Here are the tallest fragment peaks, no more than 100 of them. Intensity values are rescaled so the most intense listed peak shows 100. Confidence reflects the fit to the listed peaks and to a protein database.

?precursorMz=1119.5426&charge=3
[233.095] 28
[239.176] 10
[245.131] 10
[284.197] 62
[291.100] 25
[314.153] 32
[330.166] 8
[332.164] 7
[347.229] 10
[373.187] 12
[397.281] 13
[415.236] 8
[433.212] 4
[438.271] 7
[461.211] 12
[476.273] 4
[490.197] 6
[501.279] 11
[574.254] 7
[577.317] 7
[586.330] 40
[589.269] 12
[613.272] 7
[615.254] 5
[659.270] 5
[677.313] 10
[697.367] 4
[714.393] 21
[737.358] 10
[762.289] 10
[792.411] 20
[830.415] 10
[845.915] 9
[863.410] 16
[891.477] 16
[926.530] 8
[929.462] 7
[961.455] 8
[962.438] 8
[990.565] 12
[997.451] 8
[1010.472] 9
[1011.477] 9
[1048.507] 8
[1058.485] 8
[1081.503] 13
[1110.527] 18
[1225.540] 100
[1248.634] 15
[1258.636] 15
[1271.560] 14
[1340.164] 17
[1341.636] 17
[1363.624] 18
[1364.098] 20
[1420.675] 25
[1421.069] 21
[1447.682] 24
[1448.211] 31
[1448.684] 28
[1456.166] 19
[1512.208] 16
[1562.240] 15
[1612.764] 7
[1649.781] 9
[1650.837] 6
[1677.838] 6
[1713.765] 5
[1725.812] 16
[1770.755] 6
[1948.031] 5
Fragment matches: 233.095 -> b2; 314.153 -> b3-H2O; 332.164 -> b3; 347.229 -> y3; 433.212 -> a4; 461.211 -> b4; 476.273 -> y4; 577.317 -> y5; 659.270 -> b6-H2O; 792.411 -> y7; 845.915 -> y15²⁺; 891.477 -> y8
Plausible peptides:
* MTVETDYCLLLALPCGRDQEDVVSQTESLK (very likely)
Modified residues: none; Chemical formula: C142H234N36O51S3; Theoretical neutral mass: 3355.5986 Da; Error: +2.2 ppm; Cleavages seen: 9 of 29; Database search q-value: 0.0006; Species: Mus musculus; Order not fixed by the main ion series: M1-T2, T5-C15, G16-V22, S24-Q25, S28-K30

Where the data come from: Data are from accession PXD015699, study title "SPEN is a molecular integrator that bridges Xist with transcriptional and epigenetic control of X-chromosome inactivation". Species of origin: Mus musculus. The protein sample was treated with trypsin for digestion. The peptide ions were fragmented by HCD; the mass spectrometer was Q Exactive HF-X.